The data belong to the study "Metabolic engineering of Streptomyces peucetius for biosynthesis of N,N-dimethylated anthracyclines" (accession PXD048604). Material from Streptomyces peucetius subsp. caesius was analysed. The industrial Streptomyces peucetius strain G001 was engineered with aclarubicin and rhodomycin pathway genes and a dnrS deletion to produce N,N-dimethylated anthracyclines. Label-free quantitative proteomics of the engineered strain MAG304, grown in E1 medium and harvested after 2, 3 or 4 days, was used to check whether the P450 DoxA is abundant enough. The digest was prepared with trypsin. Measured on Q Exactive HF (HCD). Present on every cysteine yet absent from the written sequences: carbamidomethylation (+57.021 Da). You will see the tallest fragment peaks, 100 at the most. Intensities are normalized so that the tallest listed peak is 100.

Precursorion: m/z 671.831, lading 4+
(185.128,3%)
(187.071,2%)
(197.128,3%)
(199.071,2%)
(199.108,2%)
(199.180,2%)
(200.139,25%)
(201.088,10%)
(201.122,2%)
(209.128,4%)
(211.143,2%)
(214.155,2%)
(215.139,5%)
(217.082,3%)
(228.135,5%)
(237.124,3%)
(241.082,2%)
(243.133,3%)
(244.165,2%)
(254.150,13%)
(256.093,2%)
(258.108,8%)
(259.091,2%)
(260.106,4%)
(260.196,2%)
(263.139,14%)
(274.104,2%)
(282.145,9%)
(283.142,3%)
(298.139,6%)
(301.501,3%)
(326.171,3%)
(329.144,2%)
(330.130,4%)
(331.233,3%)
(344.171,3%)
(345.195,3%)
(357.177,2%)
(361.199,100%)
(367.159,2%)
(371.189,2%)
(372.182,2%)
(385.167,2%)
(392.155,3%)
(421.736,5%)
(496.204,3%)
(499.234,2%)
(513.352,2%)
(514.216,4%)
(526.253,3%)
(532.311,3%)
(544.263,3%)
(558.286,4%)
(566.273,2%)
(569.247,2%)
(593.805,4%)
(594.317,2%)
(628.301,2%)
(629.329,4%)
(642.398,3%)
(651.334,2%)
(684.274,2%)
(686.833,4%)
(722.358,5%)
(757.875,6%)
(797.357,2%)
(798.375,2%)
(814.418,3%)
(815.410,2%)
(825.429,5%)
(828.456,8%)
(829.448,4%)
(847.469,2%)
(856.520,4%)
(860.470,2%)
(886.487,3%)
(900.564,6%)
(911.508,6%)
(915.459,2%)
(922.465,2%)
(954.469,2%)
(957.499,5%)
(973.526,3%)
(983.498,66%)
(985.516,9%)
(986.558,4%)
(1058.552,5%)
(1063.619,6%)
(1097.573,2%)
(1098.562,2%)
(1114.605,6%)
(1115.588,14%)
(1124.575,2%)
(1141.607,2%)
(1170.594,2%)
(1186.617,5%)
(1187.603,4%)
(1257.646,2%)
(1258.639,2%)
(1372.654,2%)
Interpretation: AEELTPAESELAADAAGTEGEERPIK, probability 99%
Modifications: none | Molecular formula: C112H182N30O46 | Calculated mass: 2683.2824 Da | Intensity explained: 20% | Backbone bonds with an ion: 17 of 25 | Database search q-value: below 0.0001 | Observed mass: 2683.295 Da | Stretches of unproven order: A1-E2, L4-T5, P6-E8, S9-E10, G20-E21, R23-P24, I25-K26
Ion assignments: y2 (260.196), y4 (513.352), y5 (642.398), y7 (828.456), y8 (957.499), y9 (1058.552), y10 (1115.588), y10++ (558.286), y11 (1186.617), y11++ (593.805), y12 (1257.646), y12++ (629.329), y13 (1372.654), y13++ (686.833), y14++ (722.358), y15++ (757.875), y16++ (814.418), y18++ (922.465), b2 (201.088), b3 (330.130), b5 (544.263), y10-H2O (1097.573), y10-NH3 (1098.562), b5-H2O (526.253), y12 M+1 (1258.639)